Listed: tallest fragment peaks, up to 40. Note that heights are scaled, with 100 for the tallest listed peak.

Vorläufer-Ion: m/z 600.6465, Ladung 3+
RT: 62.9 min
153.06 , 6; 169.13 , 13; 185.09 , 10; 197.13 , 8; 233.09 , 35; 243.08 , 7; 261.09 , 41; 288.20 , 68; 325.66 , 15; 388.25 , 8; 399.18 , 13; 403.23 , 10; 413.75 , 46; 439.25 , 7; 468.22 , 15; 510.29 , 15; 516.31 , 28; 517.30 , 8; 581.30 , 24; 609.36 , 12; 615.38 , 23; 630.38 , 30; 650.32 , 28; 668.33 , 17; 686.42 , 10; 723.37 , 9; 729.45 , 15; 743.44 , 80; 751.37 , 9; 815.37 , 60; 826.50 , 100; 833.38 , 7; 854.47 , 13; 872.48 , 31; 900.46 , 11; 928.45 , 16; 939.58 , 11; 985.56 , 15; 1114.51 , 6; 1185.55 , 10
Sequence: (-18.01)-ERAEISM(+15.99)LEGAVLDIR
Confidence: about even
Other contenders: nothing close
Precursor neutral mass: 1798.918 Da
Fragment ions: y2 (288.20), y3 (403.23), y4 (516.31), y5 (615.38), y6 (686.42), y7 (743.44), y8 (872.48), y9 (985.56), b4 (468.22), b5 (581.30), b6 (668.33), b7 (815.37), b8 (928.45), b10 (1114.51), b11 (1185.55), y8-H2O (854.47), b6-H2O (650.32), b6-H2O++ (325.66), b7-CH4SO (751.37), b7-H2O++ (399.18), a8 (900.46)

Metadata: The material is from Mus musculus. Proteins were proteolysed with trypsin. Tandem mass spectra were obtained on Orbitrap Fusion Lumos by means of HCD fragmentation.